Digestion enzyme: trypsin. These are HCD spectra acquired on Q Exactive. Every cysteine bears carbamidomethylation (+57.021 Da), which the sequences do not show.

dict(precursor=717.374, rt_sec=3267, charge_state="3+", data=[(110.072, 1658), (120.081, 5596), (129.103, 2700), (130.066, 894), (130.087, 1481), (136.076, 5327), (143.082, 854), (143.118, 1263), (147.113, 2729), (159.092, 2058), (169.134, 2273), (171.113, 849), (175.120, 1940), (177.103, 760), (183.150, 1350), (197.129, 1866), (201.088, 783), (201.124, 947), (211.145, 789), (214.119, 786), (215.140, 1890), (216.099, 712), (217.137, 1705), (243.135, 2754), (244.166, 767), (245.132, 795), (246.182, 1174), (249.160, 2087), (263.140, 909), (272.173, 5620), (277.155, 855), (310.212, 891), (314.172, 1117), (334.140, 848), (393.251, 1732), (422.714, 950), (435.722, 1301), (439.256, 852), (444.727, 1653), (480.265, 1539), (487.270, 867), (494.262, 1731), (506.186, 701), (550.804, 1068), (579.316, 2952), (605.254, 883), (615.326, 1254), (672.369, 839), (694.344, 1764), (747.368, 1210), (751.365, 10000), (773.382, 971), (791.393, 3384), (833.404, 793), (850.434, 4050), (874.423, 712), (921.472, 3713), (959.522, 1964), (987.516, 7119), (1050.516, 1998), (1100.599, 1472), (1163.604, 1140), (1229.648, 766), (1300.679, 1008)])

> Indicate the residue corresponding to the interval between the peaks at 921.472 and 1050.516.
The peaks are 129.044 apart, matching glutamate (E) with residue mass 129.043.

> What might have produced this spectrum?
IMTRMGTPVLEAVGDGEFVK (prob. 99%)

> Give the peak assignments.
147.113 (y1) | 246.182 (y2) | 393.251 (y3) | 197.129 (y3(2+)) | 579.316 (y5) | 694.344 (y6) | 751.365 (y7) | 850.434 (y8) | 921.472 (y9) | 1050.516 (y10) | 1163.604 (y11) | 245.132 (b2) | 791.393 (b7) | 444.727 (b8(2+)) | 987.516 (b9) | 494.262 (b9(2+)) | 1100.599 (b10) | 550.804 (b10(2+)) | 1229.648 (b11) | 615.326 (b11(2+)) | 1300.679 (b12) | 129.103 (y1-H2O) | 130.087 (y1-NH3) | 833.404 (y8-NH3) | 243.135 (b4-NH3(2+)) | 773.382 (b7-H2O) | 435.722 (b8-H2O(2+)) | 217.137 (a2) | 959.522 (a9) | 143.118 (int(AV-CO)) | 171.113 (int(AV)) | 201.088 (int(EA)) | 310.212 (int(PVL)) | 314.172 (int(LEA)) | 334.140 (int(GEF)) | 439.256 (int(PVLE)) | 120.081 (immonium F)

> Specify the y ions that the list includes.
y1, y2, y3, y5, y6, y7, y8, y9, y10 and y11.

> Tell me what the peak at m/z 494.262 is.
That peak, m/z 494.262, is b9(2+): the first 9 residues (IMTRMGTPV), charge 2+.

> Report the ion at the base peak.
The ion observed at m/z 751.365 is y7. It represents the last 7 residues (GDGEFVK), charge 1+.

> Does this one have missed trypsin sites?
Yes; the enzyme missed 1, after R4.